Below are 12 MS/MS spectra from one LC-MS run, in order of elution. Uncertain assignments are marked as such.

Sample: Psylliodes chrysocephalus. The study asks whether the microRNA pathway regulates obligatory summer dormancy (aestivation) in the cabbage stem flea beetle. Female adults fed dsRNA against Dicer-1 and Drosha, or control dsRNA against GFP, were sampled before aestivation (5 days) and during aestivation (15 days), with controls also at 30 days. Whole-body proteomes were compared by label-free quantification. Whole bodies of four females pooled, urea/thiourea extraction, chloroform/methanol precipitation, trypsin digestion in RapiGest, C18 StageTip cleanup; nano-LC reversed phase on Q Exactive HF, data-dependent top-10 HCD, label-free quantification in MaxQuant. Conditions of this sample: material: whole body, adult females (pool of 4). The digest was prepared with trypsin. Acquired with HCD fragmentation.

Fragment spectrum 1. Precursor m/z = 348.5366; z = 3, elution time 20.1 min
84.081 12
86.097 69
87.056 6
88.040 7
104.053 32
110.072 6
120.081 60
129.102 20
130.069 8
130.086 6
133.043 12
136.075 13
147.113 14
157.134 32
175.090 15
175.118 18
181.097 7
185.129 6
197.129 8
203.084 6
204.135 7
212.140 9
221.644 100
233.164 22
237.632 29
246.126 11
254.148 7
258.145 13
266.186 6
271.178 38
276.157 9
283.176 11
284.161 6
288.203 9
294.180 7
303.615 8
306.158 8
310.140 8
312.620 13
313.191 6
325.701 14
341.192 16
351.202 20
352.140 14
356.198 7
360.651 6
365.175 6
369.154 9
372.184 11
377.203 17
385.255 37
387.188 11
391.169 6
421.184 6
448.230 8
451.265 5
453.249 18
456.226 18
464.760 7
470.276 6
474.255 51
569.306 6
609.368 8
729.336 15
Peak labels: y1 +K (147.113), y2 +E (276.157), y3 +T (377.203), y4 +P (474.255), y4²⁺ (237.632), b4 (470.276), y1-H2O (129.102), y1-NH3 (130.086), y2-H2O (258.145), y2-NH3²⁺ (130.069), b3-NH3 (356.198), b4-NH3 (453.249), int(PPV) (294.180), K-NH3 immonium (84.081), F immonium (120.081)
Shortlist:
1. FKPPVPTEK via the M+1 peak (0.99)
Order taken from the database: F1-P4

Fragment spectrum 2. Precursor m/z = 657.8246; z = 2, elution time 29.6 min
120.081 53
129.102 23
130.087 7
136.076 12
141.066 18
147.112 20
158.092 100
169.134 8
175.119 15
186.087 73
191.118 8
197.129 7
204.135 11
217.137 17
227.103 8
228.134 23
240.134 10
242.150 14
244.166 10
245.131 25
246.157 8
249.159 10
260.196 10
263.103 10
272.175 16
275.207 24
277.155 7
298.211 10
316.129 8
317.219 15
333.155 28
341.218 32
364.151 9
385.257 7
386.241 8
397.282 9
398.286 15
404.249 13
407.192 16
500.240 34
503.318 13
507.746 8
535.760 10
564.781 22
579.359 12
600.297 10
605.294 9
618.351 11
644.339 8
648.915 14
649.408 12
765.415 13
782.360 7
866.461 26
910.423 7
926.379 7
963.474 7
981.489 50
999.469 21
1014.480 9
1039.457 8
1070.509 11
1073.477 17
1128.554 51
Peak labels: y1 +K (147.112), y2 +K (275.207), y3 +E (404.249), y4 +V (503.318), y5 +D (618.351), y6 +F (765.415), y7 +T (866.461), y8 +D (981.489), y9 +F (1128.554), y9²⁺ (564.781), y10²⁺ +A (600.297), b2 +NA (186.087), b3 +F (333.155), y1-H2O (129.102), y1-NH3 (130.087), y3-H2O (386.241), y8-H2O (963.474), b3-NH3 (316.129), a2 (158.092), int(FD) (263.103), int(FDT) (364.151), F immonium (120.081)
Shortlist:
1. NAFDTFDVEKK via the M+1 peak (0.99)
Order taken from the database: none

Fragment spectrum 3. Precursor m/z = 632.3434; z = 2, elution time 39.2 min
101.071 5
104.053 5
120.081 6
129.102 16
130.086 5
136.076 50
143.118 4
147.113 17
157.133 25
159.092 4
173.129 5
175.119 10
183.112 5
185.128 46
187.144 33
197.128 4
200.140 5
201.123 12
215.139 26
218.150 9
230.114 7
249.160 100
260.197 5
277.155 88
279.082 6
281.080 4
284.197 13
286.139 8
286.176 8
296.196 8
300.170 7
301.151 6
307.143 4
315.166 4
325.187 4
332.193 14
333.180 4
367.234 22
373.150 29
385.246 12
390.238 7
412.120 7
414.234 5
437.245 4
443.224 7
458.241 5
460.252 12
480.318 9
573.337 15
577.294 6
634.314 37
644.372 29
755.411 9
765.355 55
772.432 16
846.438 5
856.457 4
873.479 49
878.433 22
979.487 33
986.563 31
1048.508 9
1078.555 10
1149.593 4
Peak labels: y1 +R (175.119), y5 (577.294), y6 +G (634.314), y7 +M (765.355), y8 +I (878.433), y9 +T (979.487), y10 +V (1078.555), b2 +AL (185.128), b3 +V (284.197), b4 +T (385.246), b4-H2O (367.234), b5-H2O (480.318), a2 (157.133), M immonium (104.053)
Shortlist:
1. ALVTIMGTEATR via the M+1 peak (0.99)
Order taken from the database: A1-L2, T8-T11

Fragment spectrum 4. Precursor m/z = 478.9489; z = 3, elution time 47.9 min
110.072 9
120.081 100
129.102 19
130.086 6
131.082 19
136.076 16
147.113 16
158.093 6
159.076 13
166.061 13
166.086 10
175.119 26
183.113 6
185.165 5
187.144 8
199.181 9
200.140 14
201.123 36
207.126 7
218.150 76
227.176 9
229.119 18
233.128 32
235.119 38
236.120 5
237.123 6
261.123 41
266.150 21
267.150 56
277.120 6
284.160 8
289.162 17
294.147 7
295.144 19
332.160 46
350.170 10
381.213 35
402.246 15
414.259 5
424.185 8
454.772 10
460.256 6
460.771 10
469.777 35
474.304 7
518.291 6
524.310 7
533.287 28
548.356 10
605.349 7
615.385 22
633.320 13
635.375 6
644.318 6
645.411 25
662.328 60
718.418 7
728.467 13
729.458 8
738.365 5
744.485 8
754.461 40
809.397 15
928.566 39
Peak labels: y1 +R (175.119), y4 +SVI (474.304), y5 +M (605.349), y8 +PLI (928.566), b2 +SA (159.076), y1-NH3 (158.093), y9-H2O²⁺ (524.310), a2 (131.082), H immonium (110.072)
Shortlist:
1. SAIPHPLIMSVIR via the M+1 peak (0.85)
Order taken from the database: S1-A2, I3-H5, P6-I8, S10-I12

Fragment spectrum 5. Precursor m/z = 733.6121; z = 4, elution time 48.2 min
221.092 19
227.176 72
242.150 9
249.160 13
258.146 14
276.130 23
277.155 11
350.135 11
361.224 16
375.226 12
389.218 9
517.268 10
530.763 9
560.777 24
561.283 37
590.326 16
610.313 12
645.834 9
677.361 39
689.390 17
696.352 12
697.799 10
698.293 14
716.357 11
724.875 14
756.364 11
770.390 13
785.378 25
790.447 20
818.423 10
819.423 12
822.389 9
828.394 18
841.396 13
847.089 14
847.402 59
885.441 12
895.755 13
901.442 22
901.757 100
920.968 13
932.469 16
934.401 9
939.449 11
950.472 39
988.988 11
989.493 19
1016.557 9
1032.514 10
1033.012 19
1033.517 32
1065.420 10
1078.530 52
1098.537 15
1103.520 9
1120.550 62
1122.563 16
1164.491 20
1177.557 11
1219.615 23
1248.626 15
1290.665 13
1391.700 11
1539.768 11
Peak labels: y3 +VEK (375.226), y5 +GE (561.283), y6 +K (689.390), y7 +E (818.423), y8 +N (932.469), y9 +T (1033.517), y9²⁺ (517.268), y10 +S (1120.550), y10²⁺ (560.777), y11 +V (1219.615), y11²⁺ (610.313), y12 +A (1290.665), y12²⁺ (645.834), y13 +T (1391.700), y13²⁺ (696.352), y15²⁺ +VF (819.423), y18²⁺ +HAM (988.988), y19²⁺ +S (1032.514), b2 +LL (227.176), y2-H2O (258.146), y10-NH3 (1103.520), b7-H2O (716.357), b8-H2O (847.402), b18-H2O²⁺ (939.449), int(YG) (221.092), int(LY-CO) (249.160), int(LY) (277.155), int(YGE) (350.135), y18²⁺ isotope (989.493), y19²⁺ isotope (1033.012)
Shortlist:
1. LLYGESAMSHAMVFTAVSTNEKGEVEK via the M+3 peak (0.99)
Order taken from the database: Y3-M8, H10-M12, V13-F14, G23-E24, V25-K27

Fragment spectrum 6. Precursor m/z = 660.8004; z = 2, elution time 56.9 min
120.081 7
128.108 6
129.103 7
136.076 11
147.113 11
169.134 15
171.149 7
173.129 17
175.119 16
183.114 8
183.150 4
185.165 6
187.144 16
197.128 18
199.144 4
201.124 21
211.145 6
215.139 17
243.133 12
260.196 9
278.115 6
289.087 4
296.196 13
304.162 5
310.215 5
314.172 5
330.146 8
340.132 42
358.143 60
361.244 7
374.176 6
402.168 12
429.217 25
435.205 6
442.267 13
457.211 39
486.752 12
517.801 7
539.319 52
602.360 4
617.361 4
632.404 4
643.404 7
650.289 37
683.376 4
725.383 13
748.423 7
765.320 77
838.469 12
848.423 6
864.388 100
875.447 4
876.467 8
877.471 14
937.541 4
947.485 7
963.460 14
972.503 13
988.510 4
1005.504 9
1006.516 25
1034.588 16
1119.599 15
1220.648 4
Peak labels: y1 +R (175.119), y2 +E (304.162), y3 +M (435.205), y5 +SQ (650.289), y6 +D (765.320), y7 +V (864.388), y8 +V (963.460), b3 +C[+39.9949]TL (358.143), b4 +V (457.211), b3-H2O (340.132), a3 (330.146), a4 (429.217), int(VV-CO) (171.149), int(TL-CO) (187.144), int(TL-H2O) (197.128), int(VV) (199.144), int(TL) (215.139), int(VVD) (314.172)
Shortlist:
1. C[+39.9949]TLVVDSQMER (0.70)

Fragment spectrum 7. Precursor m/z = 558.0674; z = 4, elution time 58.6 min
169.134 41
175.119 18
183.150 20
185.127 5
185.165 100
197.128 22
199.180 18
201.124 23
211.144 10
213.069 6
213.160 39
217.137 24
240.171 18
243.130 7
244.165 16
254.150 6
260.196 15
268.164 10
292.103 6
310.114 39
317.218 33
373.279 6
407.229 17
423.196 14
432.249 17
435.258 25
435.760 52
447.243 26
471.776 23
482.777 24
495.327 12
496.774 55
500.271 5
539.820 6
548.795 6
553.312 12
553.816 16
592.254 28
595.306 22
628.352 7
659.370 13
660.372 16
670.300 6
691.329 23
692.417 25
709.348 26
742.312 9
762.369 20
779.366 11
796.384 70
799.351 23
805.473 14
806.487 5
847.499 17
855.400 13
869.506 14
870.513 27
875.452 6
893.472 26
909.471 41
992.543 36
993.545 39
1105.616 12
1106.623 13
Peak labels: y2 +IK (260.196), y3 +G (317.218), y4 +D (432.249), y5 +Y (595.306), y6 +N (709.348), y7 +S (796.384), y8 +L (909.471), b2 +VI (213.160), b11 (1105.616), b11²⁺ (553.312), y6-H2O (691.329), y7-NH3 (779.366), a2 (185.165), int(PVG) (254.150), int(PVGLK) (495.327), b11²⁺ isotope (553.816), b11 isotope (1106.623)
Shortlist:
1. VIPVGLKPGDEVILSNYDGIK via the M+3 peak (0.90)
Order taken from the database: V1-I2, P3-E11, V12-I13, I20-K21

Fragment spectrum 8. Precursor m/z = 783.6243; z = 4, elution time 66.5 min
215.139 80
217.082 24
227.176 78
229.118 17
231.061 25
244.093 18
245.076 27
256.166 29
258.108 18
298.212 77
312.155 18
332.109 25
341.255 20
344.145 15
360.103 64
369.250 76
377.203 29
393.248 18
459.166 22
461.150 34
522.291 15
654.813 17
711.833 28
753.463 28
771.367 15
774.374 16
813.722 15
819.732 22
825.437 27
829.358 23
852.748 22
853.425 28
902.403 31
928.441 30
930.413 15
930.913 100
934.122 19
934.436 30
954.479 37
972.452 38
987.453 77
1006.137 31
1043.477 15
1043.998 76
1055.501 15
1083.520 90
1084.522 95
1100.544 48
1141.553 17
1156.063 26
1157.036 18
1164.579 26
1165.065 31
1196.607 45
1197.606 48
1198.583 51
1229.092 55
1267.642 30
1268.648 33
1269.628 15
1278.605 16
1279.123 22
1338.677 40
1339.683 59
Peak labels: y3 +FVK (393.248), y4 +E (522.291), y7 +NYE (928.441), y9 +NV (1141.553), y10 +G (1198.583), y12²⁺ +SH (711.833), y15²⁺ +HED (902.403), y16²⁺ +G (930.913), y17²⁺ +L (987.453), y18²⁺ +L (1043.998), y19²⁺ +L (1100.544), y20²⁺ +Q (1164.579), y21²⁺ +E (1229.092), y21³⁺ (819.732), y22²⁺ +V (1278.605), y22³⁺ (852.748), y24³⁺ +DE (934.122), y25³⁺ +D (972.452), y26³⁺ +T (1006.137), b2 +LT (215.139), b8 (930.413), b9 +L (1043.477), y20-NH3²⁺ (1156.063), y22-H2O²⁺ (1269.628), b3-H2O (312.155), int(TDD) (332.109), int(DEV) (344.145), int(DDE) (360.103), int(TDDE) (461.150)
Shortlist:
1. LTDDEVEQLLLGHEDSHGNVNYEEFVK via the M+2 peak (0.99)
Order taken from the database: D4-E5, H13-D15, S16-H17, N19-V20, N21-E23, F25-K27

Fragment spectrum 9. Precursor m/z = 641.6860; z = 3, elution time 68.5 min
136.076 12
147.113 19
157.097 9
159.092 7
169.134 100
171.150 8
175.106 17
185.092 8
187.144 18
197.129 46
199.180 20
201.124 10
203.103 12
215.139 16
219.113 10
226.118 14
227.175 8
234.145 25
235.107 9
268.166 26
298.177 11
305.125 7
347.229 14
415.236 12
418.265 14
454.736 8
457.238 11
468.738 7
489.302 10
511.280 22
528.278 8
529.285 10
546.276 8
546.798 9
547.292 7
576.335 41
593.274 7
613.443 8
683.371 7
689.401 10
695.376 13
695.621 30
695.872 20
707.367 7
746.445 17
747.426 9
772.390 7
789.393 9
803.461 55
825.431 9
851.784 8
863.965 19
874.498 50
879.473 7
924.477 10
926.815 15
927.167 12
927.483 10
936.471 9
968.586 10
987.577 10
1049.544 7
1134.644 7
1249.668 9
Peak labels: y1 +K (147.113), y2 +S (234.145), y3 +I (347.229), y4 +A (418.265), y5 +A (489.302), y6 +S (576.335), y8 +GI (746.445), y9 +G (803.461), y10 +A (874.498), y11 +L (987.577), y12 +F (1134.644), y13 +D (1249.668), y14²⁺ +K (689.401), y17²⁺ +AFM (863.965), b2 +PV (197.129), b3 +A (268.166), b4 +F (415.236), b5 +M (546.276), b7 +KD (789.393), b8 +F (936.471), b8²⁺ (468.738), b9 +L (1049.544), y4-NH3²⁺ (201.124), a2 (169.134), int(AF) (219.113)
Shortlist:
1. PVAFMKDFLAGGISAAISK (0.99)
Order taken from the database: P1-V2, G12-I13

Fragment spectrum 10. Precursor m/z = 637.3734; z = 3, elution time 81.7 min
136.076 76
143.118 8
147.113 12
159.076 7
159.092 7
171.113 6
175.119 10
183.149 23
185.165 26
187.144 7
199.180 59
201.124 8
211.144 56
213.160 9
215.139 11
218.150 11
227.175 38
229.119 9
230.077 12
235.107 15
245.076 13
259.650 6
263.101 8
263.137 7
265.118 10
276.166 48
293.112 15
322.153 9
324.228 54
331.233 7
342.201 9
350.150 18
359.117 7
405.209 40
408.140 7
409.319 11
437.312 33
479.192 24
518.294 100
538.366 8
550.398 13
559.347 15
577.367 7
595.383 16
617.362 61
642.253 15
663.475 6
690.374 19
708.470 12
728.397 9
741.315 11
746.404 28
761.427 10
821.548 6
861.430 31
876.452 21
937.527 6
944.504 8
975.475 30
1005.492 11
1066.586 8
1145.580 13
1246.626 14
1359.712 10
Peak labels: y1 +R (175.119), y2 +T (276.166), y3 +E (405.209), y4 +L (518.294), y4²⁺ (259.650), y5 +V (617.362), y6 +E (746.404), y7 +D (861.430), y8 +N (975.475), y10 +GL (1145.580), y11 +T (1246.626), y12 +L (1359.712), b2 +IL (227.175), b3 +P (324.228), b4 +L (437.312), b5 +I (550.398), b6 +L (663.475), b8 +TG (821.548), y6-H2O (728.397), a2 (199.180), a4 (409.319), int(GL-CO) (143.118), int(TG) (159.076), int(GL) (171.113), int(LP-CO) (183.149), int(VL-CO) (185.165), int(LT-CO) (187.144), int(EV-CO) (201.124), int(LP) (211.144), int(VL) (213.160), int(LT) (215.139), int(EV) (229.119), int(ND) (230.077), int(DE) (245.076), int(EVL) (342.201), int(NDE) (359.117), int(PLILTG) (595.383)
Shortlist:
1. ILPLILTGLNDEVLETR via the M+1 peak (0.99)
Order taken from the database: none

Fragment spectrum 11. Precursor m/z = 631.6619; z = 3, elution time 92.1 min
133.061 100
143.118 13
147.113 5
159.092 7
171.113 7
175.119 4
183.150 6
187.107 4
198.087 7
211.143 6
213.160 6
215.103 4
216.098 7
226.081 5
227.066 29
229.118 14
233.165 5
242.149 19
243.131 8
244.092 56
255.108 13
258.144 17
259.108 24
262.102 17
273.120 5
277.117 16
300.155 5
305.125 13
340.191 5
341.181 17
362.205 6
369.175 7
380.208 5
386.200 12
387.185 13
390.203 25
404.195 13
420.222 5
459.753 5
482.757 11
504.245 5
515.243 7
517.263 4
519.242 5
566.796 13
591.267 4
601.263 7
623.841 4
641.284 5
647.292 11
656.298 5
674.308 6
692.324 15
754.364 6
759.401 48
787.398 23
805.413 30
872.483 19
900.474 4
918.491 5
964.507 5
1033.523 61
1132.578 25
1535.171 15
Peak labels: -
Shortlist: none found

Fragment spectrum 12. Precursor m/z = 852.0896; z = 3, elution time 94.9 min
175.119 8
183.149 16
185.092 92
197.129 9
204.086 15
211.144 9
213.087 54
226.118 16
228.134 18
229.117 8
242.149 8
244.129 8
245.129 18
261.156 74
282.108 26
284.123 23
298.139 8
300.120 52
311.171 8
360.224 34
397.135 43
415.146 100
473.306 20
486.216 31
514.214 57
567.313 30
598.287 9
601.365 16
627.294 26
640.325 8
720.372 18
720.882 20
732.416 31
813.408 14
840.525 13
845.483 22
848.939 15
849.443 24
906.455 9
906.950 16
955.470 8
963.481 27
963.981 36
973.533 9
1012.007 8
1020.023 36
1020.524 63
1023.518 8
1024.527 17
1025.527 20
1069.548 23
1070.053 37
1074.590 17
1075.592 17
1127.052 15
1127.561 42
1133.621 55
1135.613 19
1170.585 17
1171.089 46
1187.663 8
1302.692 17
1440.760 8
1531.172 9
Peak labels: y2 +NK (261.156), y3 +V (360.224), y4 +L (473.306), y5 +Q (601.365), y6 +M (732.416), y7 +L (845.483), y8 +Q (973.533), y9 +T (1074.590), y10 +L (1187.663), y11 +D (1302.692), y14²⁺ +WAH (848.939), y15²⁺ +D (906.455), y16²⁺ +N (963.481), y17²⁺ +L (1020.023), y18²⁺ +V (1069.548), y19²⁺ +D (1127.052), y20²⁺ +S (1170.585), b2 +DP (213.087), b3 +S (300.120), b4 +D (415.146), b5 +V (514.214), b6 +L (627.294), y2-NH3 (244.129), b3-H2O (282.108), b4-H2O (397.135), a2 (185.092), a5 (486.216), int(LN) (228.134), int(DL) (229.117), int(QL) (242.149), int(LM) (245.129), y14²⁺ isotope (849.443), y15²⁺ isotope (906.950), y16²⁺ isotope (963.981), y17²⁺ isotope (1020.524), y18²⁺ isotope (1070.053), y9 isotope (1075.592), y19²⁺ isotope (1127.561), y20²⁺ isotope (1171.089)
Shortlist:
1. DPSDVLNDWAHDLTQLMQLVNK via the M+2 peak (0.99)
Order taken from the database: D1-P2, W9-H11, N21-K22